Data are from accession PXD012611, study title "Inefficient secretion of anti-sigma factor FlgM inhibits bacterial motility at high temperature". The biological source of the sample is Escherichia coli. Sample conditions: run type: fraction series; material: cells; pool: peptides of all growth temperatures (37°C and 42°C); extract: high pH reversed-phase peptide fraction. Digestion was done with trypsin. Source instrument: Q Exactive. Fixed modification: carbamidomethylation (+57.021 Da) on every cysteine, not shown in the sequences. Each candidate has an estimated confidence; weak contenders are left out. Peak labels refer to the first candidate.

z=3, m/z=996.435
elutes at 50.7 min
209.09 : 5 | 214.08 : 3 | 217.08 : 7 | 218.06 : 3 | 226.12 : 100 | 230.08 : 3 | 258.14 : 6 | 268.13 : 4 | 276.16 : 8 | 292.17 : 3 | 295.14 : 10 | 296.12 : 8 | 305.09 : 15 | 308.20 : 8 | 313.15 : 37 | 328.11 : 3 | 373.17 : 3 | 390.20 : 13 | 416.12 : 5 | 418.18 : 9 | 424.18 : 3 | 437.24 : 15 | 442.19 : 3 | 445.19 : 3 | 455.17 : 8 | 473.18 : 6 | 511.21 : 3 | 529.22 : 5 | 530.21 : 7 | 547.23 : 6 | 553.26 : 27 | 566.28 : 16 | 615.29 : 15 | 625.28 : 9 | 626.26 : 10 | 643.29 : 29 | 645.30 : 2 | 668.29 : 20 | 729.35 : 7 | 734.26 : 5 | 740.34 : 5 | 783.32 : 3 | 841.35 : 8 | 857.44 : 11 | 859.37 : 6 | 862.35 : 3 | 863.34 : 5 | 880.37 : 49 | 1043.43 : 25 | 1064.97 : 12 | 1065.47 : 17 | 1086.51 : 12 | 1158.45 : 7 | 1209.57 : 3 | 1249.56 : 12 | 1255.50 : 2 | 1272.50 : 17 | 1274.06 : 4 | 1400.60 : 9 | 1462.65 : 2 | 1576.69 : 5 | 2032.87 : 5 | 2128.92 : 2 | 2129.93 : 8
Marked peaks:
y2 276.16
y3 390.20
y4 553.26
y5 668.29
y6 783.32
y7 880.37
y8 1043.43
y9 1158.45
y10 1272.50
y11 1400.60
y17 2128.92
y17^2 1064.97
b2 217.08
b4 442.19
b5 529.22
b8 859.37
y2-18 258.14
y3-17 373.17
y4-18^2 268.13
y7-18 862.35
y7-17 863.34
b3-18 296.12
b4-18 424.18
b5-18 511.21
b8-18 841.35
int. PQS-18 295.14
int. SCG 305.09
int. LPP 308.20
int. PQS 313.15
int. PDD 328.11
int. SCGL 418.18
int. PPIE 437.24
int. PQSC 473.18
int. PQSCG 530.21
int. PPIEE 566.28
int. PQSCGL 643.29
int. PPIEEY 729.35
int. PDDYNE 734.26
y17^2 13C 1065.47
Likeliest peptide: DTPQSCGLPPIEEYKNDYPDDYNEK
Confidence: 99%
Mods: only the fixed ones | Intensity explained: 65% | Backbone bonds with an ion: 14 of 24 | Species: Escherichia coli | Measured neutral mass: 2986.283 Da